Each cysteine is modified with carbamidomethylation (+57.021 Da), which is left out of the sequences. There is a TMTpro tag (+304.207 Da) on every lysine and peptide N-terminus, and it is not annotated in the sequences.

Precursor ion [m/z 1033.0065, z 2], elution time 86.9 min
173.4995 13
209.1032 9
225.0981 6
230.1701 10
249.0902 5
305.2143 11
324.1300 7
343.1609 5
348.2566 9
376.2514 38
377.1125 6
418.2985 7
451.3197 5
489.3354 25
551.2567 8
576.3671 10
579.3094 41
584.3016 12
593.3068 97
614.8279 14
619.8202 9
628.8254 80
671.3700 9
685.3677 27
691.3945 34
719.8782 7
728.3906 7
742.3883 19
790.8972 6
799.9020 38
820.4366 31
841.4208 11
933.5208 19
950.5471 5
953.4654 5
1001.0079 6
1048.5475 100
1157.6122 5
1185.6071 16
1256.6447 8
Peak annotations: HA internal 209.1032; M[Oxidation]T internal 249.0902; cleaved tag 305.2143; DHA internal 324.1300; LND internal 343.1609; a1 348.2566; b1 376.2514; NDM[Oxidation] internal 377.1125; b2 489.3354; b3 576.3671; b8-H2O++ 584.3016; b8++ 593.3068; b9-H2O++ 619.8202; b9++ 628.8254; b10++ 685.3677; b4 691.3945; b11++ 742.3883; b12-H2O++ 790.8972; b12++ 799.9020; b5 820.4366; b6 933.5208; y9-CH4SO 953.4654; precursor-CH4SO++ 1001.0079; b7 1048.5475; a8 1157.6122; b8 1185.6071; b9 1256.6447
Best candidate: AISDELDHALNDM[Oxidation]TSI (secure)
Modified residues: oxidation on M13; Monoisotopic mass: 2064.0006 Da; Mass error: -1.0 ppm; Share of listed intensity explained: 82%; Backbone bonds with an ion: 12 of 15; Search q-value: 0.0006; Order not fixed by the main ion series: M13-I16

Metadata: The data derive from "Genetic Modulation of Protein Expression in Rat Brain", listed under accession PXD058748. The sample analysed here came from Rattus norvegicus. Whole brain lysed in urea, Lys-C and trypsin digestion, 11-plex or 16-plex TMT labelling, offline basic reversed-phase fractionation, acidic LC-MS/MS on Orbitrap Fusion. Experimental condition: material: whole brain. Proteins were subjected to digestion with trypsin. Which instrument and fragmentation? Orbitrap Fusion and HCD.